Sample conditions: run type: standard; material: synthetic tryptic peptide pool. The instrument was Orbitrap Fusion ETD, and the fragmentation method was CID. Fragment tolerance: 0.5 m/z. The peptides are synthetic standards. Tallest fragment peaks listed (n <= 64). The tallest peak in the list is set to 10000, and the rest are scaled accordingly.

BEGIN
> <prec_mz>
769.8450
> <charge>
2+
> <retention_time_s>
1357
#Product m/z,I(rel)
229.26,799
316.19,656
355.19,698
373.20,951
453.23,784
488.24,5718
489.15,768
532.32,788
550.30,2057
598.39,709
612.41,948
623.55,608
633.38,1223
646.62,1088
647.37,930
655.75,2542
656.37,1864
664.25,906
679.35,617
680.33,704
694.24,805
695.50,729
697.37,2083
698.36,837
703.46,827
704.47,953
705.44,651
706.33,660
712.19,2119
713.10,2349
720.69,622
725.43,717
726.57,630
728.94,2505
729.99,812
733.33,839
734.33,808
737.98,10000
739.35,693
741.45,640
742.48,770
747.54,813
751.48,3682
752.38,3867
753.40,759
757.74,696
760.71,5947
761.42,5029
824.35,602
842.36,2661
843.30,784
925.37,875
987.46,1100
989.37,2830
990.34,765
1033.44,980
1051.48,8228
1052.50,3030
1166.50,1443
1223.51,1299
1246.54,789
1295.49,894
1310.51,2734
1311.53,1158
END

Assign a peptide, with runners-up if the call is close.
- DKEDPQEM(+15.99)PHSPL: near certain

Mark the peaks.
229.26 -> y2, 316.19 -> y3, 355.19 -> b3-H2O, 373.20 -> b3, 453.23 -> y4, 488.24 -> b4, 489.15 -> b4 isotope, 532.32 -> y5-H2O, 550.30 -> y5, 612.41 -> b10^2+, 655.75 -> b11^2+, 679.35 -> y6-H2O, 697.37 -> y6, 698.36 -> y6 isotope, 703.46 -> y12-H2O^2+, 704.47 -> b12^2+, 760.71 -> precursor-H2O^2+, 824.35 -> b7-H2O, 842.36 -> b7, 843.30 -> b7 isotope, 989.37 -> b8, 990.34 -> b8 isotope, 1033.44 -> y9-H2O, 1051.48 -> y9, 1052.50 -> y9 isotope, 1166.50 -> y10, 1223.51 -> b10, 1295.49 -> y11, 1310.51 -> b11, 1311.53 -> b11 isotope

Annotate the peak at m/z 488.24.
The peak at m/z 488.24 comes from b4, that is, the first 4 residues (DKED), charge 1+.

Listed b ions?
b3, b4, b7, b8, b10, b11 and b12.

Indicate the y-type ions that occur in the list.
y2, y3, y4, y5, y6, y9, y10 and y11.